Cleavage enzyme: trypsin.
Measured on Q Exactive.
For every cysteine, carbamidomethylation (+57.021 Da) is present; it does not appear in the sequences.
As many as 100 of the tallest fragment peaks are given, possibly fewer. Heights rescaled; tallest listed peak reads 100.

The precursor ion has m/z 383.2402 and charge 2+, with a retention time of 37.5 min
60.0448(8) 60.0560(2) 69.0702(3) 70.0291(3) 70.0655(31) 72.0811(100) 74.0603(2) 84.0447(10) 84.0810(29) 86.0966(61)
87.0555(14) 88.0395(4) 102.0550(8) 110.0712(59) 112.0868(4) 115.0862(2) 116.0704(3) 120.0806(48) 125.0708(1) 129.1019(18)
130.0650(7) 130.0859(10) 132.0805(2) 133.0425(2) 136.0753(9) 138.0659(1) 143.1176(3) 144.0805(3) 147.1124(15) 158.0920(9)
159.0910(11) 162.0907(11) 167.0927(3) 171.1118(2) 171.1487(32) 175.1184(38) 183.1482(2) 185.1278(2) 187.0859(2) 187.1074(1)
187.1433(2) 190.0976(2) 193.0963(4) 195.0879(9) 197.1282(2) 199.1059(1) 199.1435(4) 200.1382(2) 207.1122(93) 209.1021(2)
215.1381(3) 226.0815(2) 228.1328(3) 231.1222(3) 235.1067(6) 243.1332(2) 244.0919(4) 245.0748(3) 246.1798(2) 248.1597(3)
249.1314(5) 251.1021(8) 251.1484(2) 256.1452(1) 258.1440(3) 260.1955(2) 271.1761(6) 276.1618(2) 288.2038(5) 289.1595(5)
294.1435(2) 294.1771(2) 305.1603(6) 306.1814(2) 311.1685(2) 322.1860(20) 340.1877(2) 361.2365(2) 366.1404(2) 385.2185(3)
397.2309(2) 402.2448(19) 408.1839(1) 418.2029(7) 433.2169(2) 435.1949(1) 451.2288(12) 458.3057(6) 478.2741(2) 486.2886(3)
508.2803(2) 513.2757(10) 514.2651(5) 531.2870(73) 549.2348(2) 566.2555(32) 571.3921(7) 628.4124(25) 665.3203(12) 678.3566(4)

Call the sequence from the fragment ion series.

The neutral mass of the precursor (m/z 383.2402, 2+) is 764.466 Da.

Reading the y ions from the C-terminus, with water plus a proton (19.018) as the start:
y1 175.1184: +156.1006 = R
y2 288.2038: +113.0854 = L/I
y4 458.3057: +170.1019 = a gap that may be A + V, or G + L/I (this step gives no order)
y5 571.3921: +113.0864 = L/I
y6 628.4124: +57.0203 = G
Mass difference, last y ion to MH+: 137.06 = H

b-ion ladder, read starting at the N-terminus, from a single proton (1.007):
b2 195.0879: +194.0806 = a gap that may be G + H (this step gives no order)
b 478.2741: +283.1862 = a stretch of undetermined residues
What is left from the last b ion to MH+ less water: 269.19 = a gap that may be L/I + R (this step gives no order)

These singly charged ions give only part of the sequence: HGL[gap 170.1019]LR. I and L are not distinguished.

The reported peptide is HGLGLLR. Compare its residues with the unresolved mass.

Gap 170.1019 -> GL (170.106)
Total: 764.466 Da calculated, 764.466 Da from the precursor.

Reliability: confident
Annotation:
imm. L/I: 86.10
imm. H: 110.07
imm. R-NH3: 112.09
y1-NH3: 158.09
a2: 167.09
y1: 175.12
b2: 195.09
internal-GLG: 228.13
y2-NH3: 271.18
y2: 288.20
y4: 458.31
b5: 478.27
y5: 571.39
y6: 628.41